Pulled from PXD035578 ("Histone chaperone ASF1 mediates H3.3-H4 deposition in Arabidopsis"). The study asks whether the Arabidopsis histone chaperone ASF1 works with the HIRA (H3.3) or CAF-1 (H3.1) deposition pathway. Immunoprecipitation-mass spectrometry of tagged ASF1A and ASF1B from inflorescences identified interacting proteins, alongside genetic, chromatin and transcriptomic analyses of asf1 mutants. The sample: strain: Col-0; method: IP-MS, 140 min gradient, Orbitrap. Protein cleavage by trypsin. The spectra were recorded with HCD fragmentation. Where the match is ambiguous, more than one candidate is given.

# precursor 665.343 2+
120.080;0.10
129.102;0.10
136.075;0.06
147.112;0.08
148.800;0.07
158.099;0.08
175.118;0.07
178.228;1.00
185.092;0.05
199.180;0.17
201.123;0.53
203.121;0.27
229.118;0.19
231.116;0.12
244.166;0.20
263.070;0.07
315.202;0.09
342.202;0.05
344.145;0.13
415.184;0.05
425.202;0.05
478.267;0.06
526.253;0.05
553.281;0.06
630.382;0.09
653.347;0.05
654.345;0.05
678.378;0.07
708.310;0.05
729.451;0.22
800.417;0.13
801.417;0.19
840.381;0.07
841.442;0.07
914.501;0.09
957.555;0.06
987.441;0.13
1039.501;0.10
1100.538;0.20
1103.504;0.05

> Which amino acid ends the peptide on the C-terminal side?
Lysine, K.

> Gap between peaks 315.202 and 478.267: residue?
The residue mass of tyrosine (Y) is 163.063, which matches the gap of 163.065.

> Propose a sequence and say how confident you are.
ILDM(+15.99)YSLYAPK
Certainty: almost certain, 99%

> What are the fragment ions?
129.102 = y1-H2O, 136.075 = imm Y, 147.112 = y1, 199.180 = a2, 244.166 = y2, 315.202 = y3, 342.202 = b3, 478.267 = y4, 678.378 = y6, 841.442 = y7, 1039.501 = y9-CH4SO, 1103.504 = y9

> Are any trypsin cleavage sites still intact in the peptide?
The peptide contains none.

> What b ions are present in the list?
b3.